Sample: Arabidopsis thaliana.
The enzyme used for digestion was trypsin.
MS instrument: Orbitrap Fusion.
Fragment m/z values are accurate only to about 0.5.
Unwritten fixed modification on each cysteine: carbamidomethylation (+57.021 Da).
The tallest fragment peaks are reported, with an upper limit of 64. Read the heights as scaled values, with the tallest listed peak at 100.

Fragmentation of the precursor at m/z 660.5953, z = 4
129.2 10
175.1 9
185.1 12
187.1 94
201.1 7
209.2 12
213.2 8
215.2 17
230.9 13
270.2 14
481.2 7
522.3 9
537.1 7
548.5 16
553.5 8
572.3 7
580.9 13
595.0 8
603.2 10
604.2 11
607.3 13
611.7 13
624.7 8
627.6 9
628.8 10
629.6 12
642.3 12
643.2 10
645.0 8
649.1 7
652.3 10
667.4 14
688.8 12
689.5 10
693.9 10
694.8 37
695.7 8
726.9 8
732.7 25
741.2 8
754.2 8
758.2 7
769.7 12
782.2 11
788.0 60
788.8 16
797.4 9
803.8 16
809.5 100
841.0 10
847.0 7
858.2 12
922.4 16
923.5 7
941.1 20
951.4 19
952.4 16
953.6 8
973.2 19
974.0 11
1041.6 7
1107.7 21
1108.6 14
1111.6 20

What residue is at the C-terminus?
Arginine (R).

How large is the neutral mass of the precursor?
Subtract 1.00728 from the m/z and multiply the result by 4: 2638.352 Da.

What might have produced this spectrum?
TITEIHTEAEKNLGLRPGATANM(+15.99)R - firm

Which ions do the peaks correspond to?
175.1 (y1), 187.1 (a2), 215.2 (b2), 603.2 (b16^3+), 627.6 (b11^2+), 649.1 (y18^3+), 667.4 (a6), 693.9 (y13^2+), 694.8 (y19^3+), 741.2 (b13^2+), 758.2 (y14^2+), 769.7 (b14^2+ or y21-H2O^3+), 809.5 (y22^3+), 847.0 (y23^3+), 858.2 (y16^2+), 922.4 (y17^2+), 973.2 (y18^2+), 1041.6 (y19^2+)

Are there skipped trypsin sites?
The sequence shows 1: after K11.